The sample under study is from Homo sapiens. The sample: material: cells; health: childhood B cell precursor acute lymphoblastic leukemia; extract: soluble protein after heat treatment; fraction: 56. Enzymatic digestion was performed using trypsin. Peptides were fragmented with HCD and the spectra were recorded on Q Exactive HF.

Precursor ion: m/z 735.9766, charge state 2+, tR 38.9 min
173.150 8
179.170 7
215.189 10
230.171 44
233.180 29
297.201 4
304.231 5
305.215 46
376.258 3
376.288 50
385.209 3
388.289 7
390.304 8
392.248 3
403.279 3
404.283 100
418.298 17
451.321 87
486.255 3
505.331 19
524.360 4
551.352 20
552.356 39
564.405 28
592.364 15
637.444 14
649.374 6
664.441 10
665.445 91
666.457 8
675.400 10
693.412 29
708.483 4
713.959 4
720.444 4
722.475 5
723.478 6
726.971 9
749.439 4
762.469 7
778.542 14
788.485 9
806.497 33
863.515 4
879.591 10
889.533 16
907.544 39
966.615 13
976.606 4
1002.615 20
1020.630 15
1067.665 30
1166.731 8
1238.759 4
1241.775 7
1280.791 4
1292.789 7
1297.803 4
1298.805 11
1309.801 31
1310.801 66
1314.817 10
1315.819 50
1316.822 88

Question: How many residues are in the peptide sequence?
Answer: A total of 8 residues.

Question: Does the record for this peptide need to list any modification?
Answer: Yes. Modification entry: a TMTpro tag on the N-terminus and a TMTpro tag on K8.

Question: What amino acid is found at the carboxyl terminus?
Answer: It is lysine (K).

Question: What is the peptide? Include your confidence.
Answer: (+304.21)-VTSTLTIK(+304.21), 0.99

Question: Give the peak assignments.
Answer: 305.215 whole tag | 376.288 a_1 | 404.283 b_1 | 451.321 y_1 | 505.331 b_2 | 564.405 y_2 | 592.364 b_3 | 675.400 b_4-H2O | 693.412 b_4 | 726.971 p-H2O^2+ | 778.542 y_4 | 788.485 b_5-H2O | 806.497 b_5 | 879.591 y_5 | 889.533 b_6-H2O | 907.544 b_6 | 966.615 y_6 | 1002.615 b_7-H2O | 1020.630 b_7 | 1067.665 y_7

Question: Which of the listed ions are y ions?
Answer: y1, y2, y4, y5, y6 and y7.

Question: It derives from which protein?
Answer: Immunoglobulin heavy constant mu (IGHM, P01871), residues 178 to 185 (other genes whose proteins hold it: 1).

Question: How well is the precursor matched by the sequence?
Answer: Theoretical m/z = 735.9730, thus error = +4.9 ppm.